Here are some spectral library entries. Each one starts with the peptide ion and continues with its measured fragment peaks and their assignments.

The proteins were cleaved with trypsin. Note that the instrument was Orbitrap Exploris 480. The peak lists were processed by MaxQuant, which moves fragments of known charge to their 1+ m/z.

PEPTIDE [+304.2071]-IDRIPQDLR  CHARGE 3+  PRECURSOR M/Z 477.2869
1454.031 (1%) / 1429.845 (21%) p
1273.716 (33%) / 1270.705 (7%)
1256.686 (8%) / 1142.646 (37%) b7
1085.342 (1%) / 995.527 (5%) y8-NH3
987.525 (24%) / 986.520 (9%)
985.517 (4%) / 983.511 (8%)
969.501 (4%) / 967.494 (1%)
914.542 (1%) / 897.525 (4%) y7
829.337 (1%) / 812.410 (2%)
741.424 (3%) y6 / 741.039 (1%)
711.362 (6%) / 689.425 (10%) b3
672.397 (5%) b3-NH3 / 651.860 (1%)
628.341 (18%) y5 / 610.329 (5%) y5-H2O
600.331 (2%) / 583.303 (6%)
535.834 (3%) / 533.326 (3%) b2
514.312 (2%) b6^2 / 451.320 (3%)
420.240 (10%) / 420.220 (1%)
418.298 (4%) b1 / 388.261 (1%)
365.283 (2%) / 348.256 (1%)
341.145 (5%) int PQD / 323.224 (2%)
321.209 (2%) / 305.214 (3%) intact tag
288.202 (100%) y2 / 271.176 (7%) y2-NH3
264.179 (1%) / 255.108 (3%)
253.165 (2%) / 232.111 (1%)
230.170 (3%) / 227.082 (10%)
226.118 (2%) int PQ / 210.025 (1%)
178.087 (1%) / 175.119 (23%) y1
161.140 (2%) / 158.092 (4%) y1-NH3
156.113 (3%) / 151.096 (1%)
136.075 (5%) / 136.071 (2%)
120.080 (2%) / 116.070 (2%)
115.086 (6%) / 112.086 (4%) immonium R-NH3
How sure: 99%